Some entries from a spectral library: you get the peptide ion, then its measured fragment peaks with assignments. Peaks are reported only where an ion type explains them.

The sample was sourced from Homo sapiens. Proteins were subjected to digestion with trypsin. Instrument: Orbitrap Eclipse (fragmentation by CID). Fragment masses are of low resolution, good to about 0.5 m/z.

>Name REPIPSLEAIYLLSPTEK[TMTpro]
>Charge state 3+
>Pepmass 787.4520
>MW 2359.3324
# peak_mz | norm. int. [%] | Annotation
389.9 | 29 | y4^2
433.5 | 9 | y5^2
451.4 | 21 | y1
452.3 | 7 | y1 isotope
496.4 | 11 | b4
554.2 | 16 | b10^2
580.4 | 13 | y2
635.3 | 16 | b11^2
681.5 | 7 | y3
692.2 | 82 | b12^2
739.6 | 7 | b13-H2O^2
748.7 | 100 | b13^2
760.5 | 17 | y4-H2O
778.5 | 83 | y4
779.5 | 25 | y4 isotope
831.6 | 27 | b15-H2O^2
847.5 | 8 | y5-H2O
865.5 | 60 | y5
866.4 | 36 | y5 isotope
956.0 | 13 | b17^2
978.6 | 14 | y6
1106.7 | 8 | b10
$$$$
Est. probability: 0.99

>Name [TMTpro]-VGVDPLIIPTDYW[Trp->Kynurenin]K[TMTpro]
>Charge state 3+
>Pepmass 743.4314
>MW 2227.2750
# peak_mz | norm. int. [%] | Annotation
451.3 | 73 | y1
500.0 | 100 | b7^2
556.3 | 36 | b8^2
616.0 | 33 | y7^2
641.4 | 36 | y2
675.3 | 58 | b4
804.5 | 18 | y3
885.5 | 34 | b6
998.6 | 34 | b7
999.6 | 20 | b7 isotope
1111.8 | 86 | b8
1117.6 | 43 | y6
$$$$
Est. probability: 0.90